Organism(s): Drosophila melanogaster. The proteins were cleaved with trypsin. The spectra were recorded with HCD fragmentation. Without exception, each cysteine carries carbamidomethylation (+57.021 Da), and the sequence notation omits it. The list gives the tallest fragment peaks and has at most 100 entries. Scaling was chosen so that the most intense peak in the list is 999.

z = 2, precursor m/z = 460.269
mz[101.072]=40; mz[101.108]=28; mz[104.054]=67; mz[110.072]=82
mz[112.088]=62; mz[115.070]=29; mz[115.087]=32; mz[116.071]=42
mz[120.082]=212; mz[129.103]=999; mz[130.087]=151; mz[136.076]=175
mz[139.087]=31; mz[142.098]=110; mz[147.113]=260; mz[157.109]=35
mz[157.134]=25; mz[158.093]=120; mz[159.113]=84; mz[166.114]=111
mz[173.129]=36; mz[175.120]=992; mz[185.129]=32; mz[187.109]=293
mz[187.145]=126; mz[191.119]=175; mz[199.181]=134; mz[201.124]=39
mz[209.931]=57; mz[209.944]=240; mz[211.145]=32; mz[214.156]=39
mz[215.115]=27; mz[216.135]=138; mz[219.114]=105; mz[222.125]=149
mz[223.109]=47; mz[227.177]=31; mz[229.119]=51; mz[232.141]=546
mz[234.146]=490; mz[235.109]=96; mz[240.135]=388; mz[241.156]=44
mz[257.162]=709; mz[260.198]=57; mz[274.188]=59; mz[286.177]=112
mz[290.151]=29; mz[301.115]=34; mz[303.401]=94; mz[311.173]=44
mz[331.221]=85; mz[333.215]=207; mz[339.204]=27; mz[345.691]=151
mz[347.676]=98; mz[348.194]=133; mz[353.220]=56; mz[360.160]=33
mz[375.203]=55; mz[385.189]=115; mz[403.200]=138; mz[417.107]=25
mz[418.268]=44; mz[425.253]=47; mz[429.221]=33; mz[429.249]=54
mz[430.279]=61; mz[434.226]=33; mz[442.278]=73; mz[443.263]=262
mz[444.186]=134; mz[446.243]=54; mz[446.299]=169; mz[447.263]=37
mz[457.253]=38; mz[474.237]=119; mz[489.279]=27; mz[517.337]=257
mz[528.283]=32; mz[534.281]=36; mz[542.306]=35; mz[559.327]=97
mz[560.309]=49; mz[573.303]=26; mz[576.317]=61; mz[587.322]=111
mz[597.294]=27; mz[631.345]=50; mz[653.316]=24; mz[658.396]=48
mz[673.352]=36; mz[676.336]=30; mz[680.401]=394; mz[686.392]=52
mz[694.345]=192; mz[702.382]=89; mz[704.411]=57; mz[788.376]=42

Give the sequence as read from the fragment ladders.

Precursor m/z 460.269, charge 2+, neutral mass 918.523 Da.

With water plus a proton (19.018) as the starting point, the y ladder from the C-terminus reads:
y1 147.113: +128.095 = K
y2 234.146: +87.033 = S
y3 333.215: +99.069 = V
y4 446.299: +113.084 = L/I
y5 517.337: +71.038 = A
y6 680.401: +163.064 = Y
Remainder from the last y ion to MH+: 239.13 = a gap (residues unknown)

Take a proton (1.007) as the start and read the b series from the N-terminus:
b(n) 240.135: +239.128 = a gap (residues unknown)
b(n) 403.200: +163.065 = Y
b(n) 474.237: +71.037 = A
b(n) 587.322: +113.085 = L/I
b(n) 686.392: +99.070 = V
Interval from the last b ion to the full peptide (MH+ less H2O): 215.13 = a gap that may be K + S (this step gives no order)

What the steps support is {239.128}YALVSK; they leave the rest open. L = Leu or Ile.

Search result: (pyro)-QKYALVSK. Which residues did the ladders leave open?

- (pyro)-QK: calculated 239.127, observed 239.128
Its calculated mass is 918.517 Da, and the precursor gives 918.523.

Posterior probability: 0.99
Fragment ions:
ion	m/z
y1	147.11
y2	234.15
y3	333.22
y4	446.30
y5	517.34
y6	680.40
b2	240.14
b3	403.20
b4	474.24
b5	587.32
b6	686.39
y1-H2O	129.10
y1-NH3	130.09
y2-H2O	216.14
b2-H2O	222.13
b2-NH3	223.11
b3-H2O	385.19
a3	375.20
a4	446.24
a5	559.33
a6	658.40
int YAL	348.19
int YALV	447.26
imm Q	101.07
imm K	101.11
imm Y	136.08